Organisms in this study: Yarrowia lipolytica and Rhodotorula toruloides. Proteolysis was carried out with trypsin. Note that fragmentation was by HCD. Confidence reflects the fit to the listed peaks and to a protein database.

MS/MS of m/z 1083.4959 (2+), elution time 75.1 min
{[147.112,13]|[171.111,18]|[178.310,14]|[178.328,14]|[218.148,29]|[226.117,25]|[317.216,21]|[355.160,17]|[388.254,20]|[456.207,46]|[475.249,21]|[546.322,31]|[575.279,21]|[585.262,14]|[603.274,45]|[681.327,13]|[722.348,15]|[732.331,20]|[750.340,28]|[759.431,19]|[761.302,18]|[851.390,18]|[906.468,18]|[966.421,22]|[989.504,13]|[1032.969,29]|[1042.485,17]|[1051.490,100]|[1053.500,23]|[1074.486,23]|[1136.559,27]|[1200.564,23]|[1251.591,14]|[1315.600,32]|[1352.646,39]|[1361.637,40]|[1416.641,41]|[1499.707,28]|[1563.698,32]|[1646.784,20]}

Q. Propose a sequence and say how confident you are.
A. TPQEFFTDFM(ox)M(ox)GGVSAAVAK, almost certain

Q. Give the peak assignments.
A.
147.112 → y1
171.111 → a2
218.148 → y2
226.117 → int. PQ
317.216 → y3
355.160 → int. PQE
388.254 → y4
456.207 → b4
546.322 → y6
575.279 → a5
585.262 → b5-H2O
603.274 → b5
722.348 → a6
732.331 → b6-H2O
750.340 → b6
759.431 → y9
851.390 → b7
906.468 → y10
966.421 → b8
989.504 → y11-CH4SO
1032.969 → y19^2
1051.490 → precursor-CH4SO^2
1053.500 → y11
1074.486 → precursor-H2O^2
1200.564 → y12
1251.591 → y13-CH4SO
1315.600 → y13
1352.646 → y14-CH4SO
1416.641 → y14
1499.707 → y15-CH4SO
1563.698 → y15
1646.784 → y16-CH4SO

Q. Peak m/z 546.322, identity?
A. The m/z 546.322 peak is y6, meaning the last 6 residues (SAAVAK), charge 1+.

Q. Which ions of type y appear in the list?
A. y1, y2, y3, y4, y6, y9, y10, y11, y12, y13, y14, y15 and y19.

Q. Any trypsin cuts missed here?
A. None present.

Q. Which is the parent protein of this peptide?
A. ADP/ATP translocase (Rt10032_c19g6129, A0A511KP11, Rhodotorula toruloides), residues 7 to 26 (shared; other genes: 2).